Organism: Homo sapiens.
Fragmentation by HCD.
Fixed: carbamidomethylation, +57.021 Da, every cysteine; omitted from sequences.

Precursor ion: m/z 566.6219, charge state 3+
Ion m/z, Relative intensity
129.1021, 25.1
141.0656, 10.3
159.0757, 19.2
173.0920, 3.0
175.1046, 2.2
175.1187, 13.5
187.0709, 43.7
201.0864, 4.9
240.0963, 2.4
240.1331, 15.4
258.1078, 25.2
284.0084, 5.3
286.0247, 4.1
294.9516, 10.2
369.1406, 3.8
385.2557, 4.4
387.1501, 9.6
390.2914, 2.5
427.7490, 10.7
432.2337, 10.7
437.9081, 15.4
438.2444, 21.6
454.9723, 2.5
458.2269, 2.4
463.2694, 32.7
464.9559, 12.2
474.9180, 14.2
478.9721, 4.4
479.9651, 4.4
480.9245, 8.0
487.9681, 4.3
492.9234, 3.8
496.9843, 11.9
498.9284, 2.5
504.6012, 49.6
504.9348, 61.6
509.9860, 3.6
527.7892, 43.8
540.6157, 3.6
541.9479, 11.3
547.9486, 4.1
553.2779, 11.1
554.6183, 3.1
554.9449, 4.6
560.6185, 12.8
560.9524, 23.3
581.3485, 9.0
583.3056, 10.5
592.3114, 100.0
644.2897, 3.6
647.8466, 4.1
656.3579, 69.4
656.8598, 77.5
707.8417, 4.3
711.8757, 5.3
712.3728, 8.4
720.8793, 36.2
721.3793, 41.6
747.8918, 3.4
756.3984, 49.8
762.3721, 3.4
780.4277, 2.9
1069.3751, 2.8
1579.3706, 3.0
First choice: GEAEKEEAGAQGRPLR (prob. 0.99)
PTMs: none | Precursor mass error: -3.2 ppm | Intensity explained: 77% | Bonds covered: 9 of 15 | Organism: Homo sapiens | Measured neutral mass: 1696.844 Da | Residues whose order the peaks leave open: G1-E2, G9-R13, P14-L15
Fragment assignments:
- 159.08: a2
- 173.09: internal-EA-CO
- 175.12: y1
- 187.07: b2
- 201.09: internal-EA
- 240.10: b3-H2O
- 258.11: b3
- 369.14: b4-H2O
- 385.26: y3
- 387.15: b4
- 427.75: y8²⁺
- 458.23: internal-EAEK
- 463.27: y9²⁺
- 480.92: y13³⁺
- 504.60: y14³⁺
- 504.93: y14³⁺ 13C
- 527.79: y10²⁺
- 560.62: prec-H2O³⁺
- 560.95: prec-NH3³⁺
- 581.35: y5-NH3
- 583.31: y11-H2O²⁺
- 592.31: y11²⁺
- 644.29: b6
- 647.85: y12-NH3²⁺
- 656.36: y12²⁺
- 656.86: y12²⁺ 13C
- 711.88: y13-H2O²⁺
- 712.37: y13-NH3²⁺
- 720.88: y13²⁺
- 721.38: y13²⁺ 13C
- 747.89: y14-NH3²⁺
- 756.40: y14²⁺
- 762.37: b15²⁺